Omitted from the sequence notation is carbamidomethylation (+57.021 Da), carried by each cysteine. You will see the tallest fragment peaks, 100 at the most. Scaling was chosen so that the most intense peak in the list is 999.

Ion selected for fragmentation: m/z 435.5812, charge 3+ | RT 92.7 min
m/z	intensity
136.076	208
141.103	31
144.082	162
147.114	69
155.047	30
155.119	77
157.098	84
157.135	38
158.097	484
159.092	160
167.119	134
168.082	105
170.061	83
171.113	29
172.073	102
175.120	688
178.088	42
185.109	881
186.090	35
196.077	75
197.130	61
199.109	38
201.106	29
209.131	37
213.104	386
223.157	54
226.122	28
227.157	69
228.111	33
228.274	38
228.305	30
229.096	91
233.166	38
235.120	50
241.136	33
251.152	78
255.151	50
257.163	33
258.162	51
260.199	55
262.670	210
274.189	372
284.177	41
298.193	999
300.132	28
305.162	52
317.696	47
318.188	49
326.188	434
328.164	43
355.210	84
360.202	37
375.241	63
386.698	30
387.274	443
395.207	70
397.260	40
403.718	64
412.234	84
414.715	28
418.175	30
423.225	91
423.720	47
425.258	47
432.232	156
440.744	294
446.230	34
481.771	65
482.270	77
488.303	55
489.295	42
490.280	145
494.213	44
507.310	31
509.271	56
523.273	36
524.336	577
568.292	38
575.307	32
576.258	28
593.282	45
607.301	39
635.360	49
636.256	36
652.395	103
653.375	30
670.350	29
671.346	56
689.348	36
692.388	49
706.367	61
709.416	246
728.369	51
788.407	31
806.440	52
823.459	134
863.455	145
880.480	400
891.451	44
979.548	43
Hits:
1. (+26.02)-LWVGNGQHIVR (prob. 85%)
Modifications: an acetaldehyde adduct on the N-terminus
Theoretical neutral mass: 1303.7149 Da
Mass error: +5.2 ppm
Matched intensity: 57%
Cleavages seen: 9 of 10
Ions assigned: 157.098 internal-VG, 159.092 imm(W), 172.073 internal-GN, 175.120 y1, 186.090 internal-GQ, 223.157 internal-HI-CO, 229.096 internal-GNG, 251.152 internal-HI, 257.163 y2-NH3, 262.670 y4++, 274.189 y2, 298.193 a2, 300.132 internal-NGQ, 318.188 y5-NH3++, 326.188 b2, 328.164 internal-VGNG, 355.210 y6++, 387.274 y3, 397.260 a3, 403.718 y7-NH3++, 412.234 y7++, 425.258 b3, 432.232 y8-NH3++, 440.744 y8++, 490.280 y9++, 507.310 y4-NH3, 524.336 y4, 635.360 y5-NH3, 652.395 y5, 692.388 y6-NH3, 709.416 y6, 806.440 y7-NH3, 823.459 y7, 863.455 y8-NH3, 880.480 y8, 979.548 y9

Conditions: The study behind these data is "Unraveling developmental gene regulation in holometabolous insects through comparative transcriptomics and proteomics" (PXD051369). The material is from Bombyx mori. Protease used: trypsin. Instrument used: Orbitrap Exploris 480. Fragmentation used: HCD.